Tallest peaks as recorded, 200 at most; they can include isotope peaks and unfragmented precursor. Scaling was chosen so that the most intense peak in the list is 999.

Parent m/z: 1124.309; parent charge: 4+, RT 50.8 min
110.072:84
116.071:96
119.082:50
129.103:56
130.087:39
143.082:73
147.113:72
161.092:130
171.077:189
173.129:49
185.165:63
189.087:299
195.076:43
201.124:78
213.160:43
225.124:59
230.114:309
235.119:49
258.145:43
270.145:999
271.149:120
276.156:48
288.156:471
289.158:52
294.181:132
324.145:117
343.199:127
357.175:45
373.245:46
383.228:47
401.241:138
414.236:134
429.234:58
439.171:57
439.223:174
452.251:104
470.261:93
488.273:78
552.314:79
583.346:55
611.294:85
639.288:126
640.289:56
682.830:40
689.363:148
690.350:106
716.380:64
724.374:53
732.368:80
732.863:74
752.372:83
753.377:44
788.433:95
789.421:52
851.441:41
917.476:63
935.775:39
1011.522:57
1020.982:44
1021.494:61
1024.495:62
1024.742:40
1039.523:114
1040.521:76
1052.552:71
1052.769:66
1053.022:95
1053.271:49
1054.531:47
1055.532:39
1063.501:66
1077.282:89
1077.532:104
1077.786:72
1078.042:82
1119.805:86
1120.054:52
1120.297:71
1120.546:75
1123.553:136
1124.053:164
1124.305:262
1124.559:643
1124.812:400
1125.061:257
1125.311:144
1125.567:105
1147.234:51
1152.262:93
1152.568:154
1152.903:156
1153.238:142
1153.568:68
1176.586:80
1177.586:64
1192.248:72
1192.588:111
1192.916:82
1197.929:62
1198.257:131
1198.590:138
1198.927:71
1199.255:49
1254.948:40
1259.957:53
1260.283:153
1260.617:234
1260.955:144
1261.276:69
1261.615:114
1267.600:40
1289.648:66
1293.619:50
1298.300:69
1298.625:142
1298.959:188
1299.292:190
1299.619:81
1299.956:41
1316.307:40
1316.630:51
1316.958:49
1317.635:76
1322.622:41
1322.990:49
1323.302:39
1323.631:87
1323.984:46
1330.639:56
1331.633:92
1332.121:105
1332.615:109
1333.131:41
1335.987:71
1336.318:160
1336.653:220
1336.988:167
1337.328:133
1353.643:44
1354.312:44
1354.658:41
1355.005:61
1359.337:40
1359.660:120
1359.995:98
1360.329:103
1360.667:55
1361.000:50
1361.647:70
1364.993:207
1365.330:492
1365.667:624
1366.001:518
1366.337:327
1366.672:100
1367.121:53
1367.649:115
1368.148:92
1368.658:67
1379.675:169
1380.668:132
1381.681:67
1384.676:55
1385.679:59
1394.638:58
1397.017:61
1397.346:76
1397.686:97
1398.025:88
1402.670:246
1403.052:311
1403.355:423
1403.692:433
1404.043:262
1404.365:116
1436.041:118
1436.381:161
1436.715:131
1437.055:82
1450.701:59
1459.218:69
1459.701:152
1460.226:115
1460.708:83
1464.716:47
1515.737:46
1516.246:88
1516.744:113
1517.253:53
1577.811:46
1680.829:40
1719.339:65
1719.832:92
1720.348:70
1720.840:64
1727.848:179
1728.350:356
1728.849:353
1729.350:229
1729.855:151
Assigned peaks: 1331.633 [y22^2] | 1402.670 [y24^2] | 1459.218 [y25^2] | 1515.737 [y26^2] | 1152.568 [y30^3] | 1260.283 [y32^3] | 1403.052 [y36^3] | 1436.041 [y37^3] | 189.087 [b2] | 288.156 [b3] | 401.241 [b4] | 488.273 [b5] | 716.380 [b7] | 1039.523 [b9] | 1464.716 [b13] | 1577.811 [b14] | 1384.676 [b36^3] | 1052.552 [y9-18] | 1322.622 [y22-18^2] | 1450.701 [y25-17^2] | 1719.339 [y30-18^2] | 171.077 [b2-18] | 270.145 [b3-18] | 383.228 [b4-18] | 470.261 [b5-18] | 583.346 [b6-18] | 1021.494 [b9-18] | 161.092 [a2] | 373.245 [a4] | 1011.522 [a9] | 1436.715 [a13] | 1119.805 [parent-18^4] | 1120.054 [parent-17^4] | 1124.305 [parent^4] | 143.082 [internal AA] | 173.129 [internal TV-28] | 185.165 [internal VL-28] | 201.124 [internal TV] | 213.160 [internal VL] | 235.119 [internal HP] | 258.145 [internal KE] | 324.145 [internal WH] | 429.234 [internal LSLD] | 439.171 [internal DWH] | 110.072 [imm(H)] | 271.149 [b3-18+i] | 289.158 [b3+i] | 1040.521 [b9+i] | 1120.297 [parent-17^4+i] | 1120.546 [parent-17^4+2i] | 1124.559 [parent^4+i] | 1124.812 [parent^4+2i] | 1125.061 [parent^4+3i] | 1152.903 [y30^3+i] | 1153.238 [y30^3+2i] | 1153.568 [y30^3+3i] | 1260.617 [y32^3+i] | 1260.955 [y32^3+2i] | 1436.381 [y37^3+i] | 1516.246 [y26^2+i] | 1516.744 [y26^2+2i] | 1517.253 [y26^2+3i] | 1719.832 [y30-18^2+i] | 1720.348 [y30-18^2+2i] | 1720.840 [y30-18^2+3i]
Peptide matches:
1. STVLSLDWHPNN[+0.9840]VLLAAGSC[+57.0215]DFKC[+57.0215]RIFSAYIKEVEERPA, probability 35%
2. STVLSLDWHPN[+0.9840]NVLLAAGSC[+57.0215]DFKC[+57.0215]RIFSAYIKEVEERPA, probability 30%
3. STVLSLDWHPNNVLLAAGSC[+57.0215]DFKC[+57.0215]RIFSAYIKEVEERPA picked at isotope +1, probability 25%
Source protein: Actin-related protein 2/3 complex subunit 1B (ARPC1B, O15143)
Position in protein: 143-181
Taxon: Homo sapiens

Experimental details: The sample was obtained from Homo sapiens. Fragmented using HCD.